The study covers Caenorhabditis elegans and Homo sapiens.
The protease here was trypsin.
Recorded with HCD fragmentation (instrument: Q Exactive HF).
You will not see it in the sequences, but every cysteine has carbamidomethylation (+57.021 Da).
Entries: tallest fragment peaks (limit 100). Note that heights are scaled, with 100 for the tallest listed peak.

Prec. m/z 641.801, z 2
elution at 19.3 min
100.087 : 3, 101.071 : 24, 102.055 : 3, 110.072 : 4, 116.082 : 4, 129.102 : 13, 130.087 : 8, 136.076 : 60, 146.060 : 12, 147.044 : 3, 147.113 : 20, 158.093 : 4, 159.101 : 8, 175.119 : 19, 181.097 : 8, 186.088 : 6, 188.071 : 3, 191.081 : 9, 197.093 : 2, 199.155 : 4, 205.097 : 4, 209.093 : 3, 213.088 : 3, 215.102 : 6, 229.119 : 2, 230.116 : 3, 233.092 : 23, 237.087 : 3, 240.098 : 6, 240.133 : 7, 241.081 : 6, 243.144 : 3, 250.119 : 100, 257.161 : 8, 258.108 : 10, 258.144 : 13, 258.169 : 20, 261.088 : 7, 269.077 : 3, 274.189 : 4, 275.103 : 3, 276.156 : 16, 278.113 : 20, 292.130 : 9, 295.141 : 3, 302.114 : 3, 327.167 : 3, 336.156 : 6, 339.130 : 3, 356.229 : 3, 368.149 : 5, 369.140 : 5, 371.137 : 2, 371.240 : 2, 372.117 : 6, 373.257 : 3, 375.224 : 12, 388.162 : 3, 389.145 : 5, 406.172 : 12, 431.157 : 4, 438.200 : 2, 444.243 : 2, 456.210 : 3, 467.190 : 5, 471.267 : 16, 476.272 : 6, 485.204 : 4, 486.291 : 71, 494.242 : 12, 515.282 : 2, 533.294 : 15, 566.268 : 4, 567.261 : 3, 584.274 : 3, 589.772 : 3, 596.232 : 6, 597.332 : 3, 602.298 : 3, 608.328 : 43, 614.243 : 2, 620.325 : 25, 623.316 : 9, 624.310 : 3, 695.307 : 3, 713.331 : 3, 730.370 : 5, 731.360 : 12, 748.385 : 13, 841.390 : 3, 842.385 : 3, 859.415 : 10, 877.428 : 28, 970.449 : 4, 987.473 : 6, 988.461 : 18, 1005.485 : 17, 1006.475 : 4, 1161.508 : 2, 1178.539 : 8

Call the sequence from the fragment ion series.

A precursor at m/z 641.801 with charge 2+ means a neutral mass of 1281.587 Da.

Take water plus a proton (19.018) as the start and read the y series from the C-terminus:
y1 147.113: +128.095 = K
y2 276.156: +129.043 = E
y3 375.224: +99.068 = V
y4 476.272: +101.048 = T
y5 533.294: +57.022 = G
y6 620.325: +87.031 = S
y7 748.385: +128.060 = Q
y8 877.428: +129.043 = E
y9 1005.485: +128.057 = Q
Subtracting the last y ion from MH+: 277.11 = a gap that could be N + Y

b ions: N-terminus first, starting mass one proton (1.007):
b2 278.113: +277.106 = a gap that could be N + Y
b3 406.172: +128.059 = Q

Sequence with mass gaps: [gap 277.106]QEQSGTVEK.

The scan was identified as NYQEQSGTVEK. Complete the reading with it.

277.106 Da is NY, whose residues add up to 277.106.
Peptide mass: 1281.584 Da (calculated).

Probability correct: 99%
What each peak is: imm. Q 101.071; imm. E 102.055; y1-H2O 129.102; y1-NH3 130.087; imm. Y 136.076; y1 147.113; internal VE 229.119; internal QE-H2O 240.098; a2 250.119; internal QE 258.108; y2-H2O 258.144; b2-NH3 261.088; y2 276.156; b2 278.113; internal YQ 292.130; y3 375.224; b3-H2O 388.162; b3-NH3 389.145; b3 406.172; y4 476.272; y9-H2O(2+) 494.242; y5-H2O 515.282; y5 533.294; y6 620.325; y7-H2O 730.370; y7-NH3 731.360; y7 748.385; y8-H2O 859.415; y8 877.428; y9-H2O 987.473; y9-NH3 988.461; y9 1005.485